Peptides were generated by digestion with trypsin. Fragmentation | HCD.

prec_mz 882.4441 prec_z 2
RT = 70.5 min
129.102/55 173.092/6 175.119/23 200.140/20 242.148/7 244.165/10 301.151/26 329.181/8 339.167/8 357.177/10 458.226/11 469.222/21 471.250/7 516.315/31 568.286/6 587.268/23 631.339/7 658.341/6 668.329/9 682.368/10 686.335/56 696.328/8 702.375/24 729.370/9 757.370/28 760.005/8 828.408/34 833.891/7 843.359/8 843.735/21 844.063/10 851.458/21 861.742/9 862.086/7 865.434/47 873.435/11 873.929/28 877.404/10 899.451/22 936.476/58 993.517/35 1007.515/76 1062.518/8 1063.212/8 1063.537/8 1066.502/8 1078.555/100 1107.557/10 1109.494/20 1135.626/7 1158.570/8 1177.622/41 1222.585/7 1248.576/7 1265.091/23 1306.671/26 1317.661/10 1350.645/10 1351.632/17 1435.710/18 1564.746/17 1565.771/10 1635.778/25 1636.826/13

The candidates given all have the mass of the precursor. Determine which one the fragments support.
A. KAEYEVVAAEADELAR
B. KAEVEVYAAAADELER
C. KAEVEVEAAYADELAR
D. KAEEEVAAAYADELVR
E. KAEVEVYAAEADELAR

D fits best.

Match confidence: near certain, 99%
Assigned peaks:
- y1, 175.119
- b2, 200.140
- internal VAA, 242.148
- b3, 329.181
- b4, 458.226
- y4, 516.315
- b5, 587.268
- y5, 631.339
- a6, 658.341
- b6-H2O, 668.329
- b6, 686.335
- y6, 702.375
- b7, 757.370
- b8, 828.408
- y7, 865.434
- precursor-H2O^2, 873.435
- precursor-NH3^2, 873.929
- b9, 899.451
- y8, 936.476
- y9, 1007.515
- b10, 1062.518
- y10, 1078.555
- y11, 1177.622
- b12, 1248.576
- y12, 1306.671
- y13, 1435.710
- y14, 1564.746
- y15, 1635.778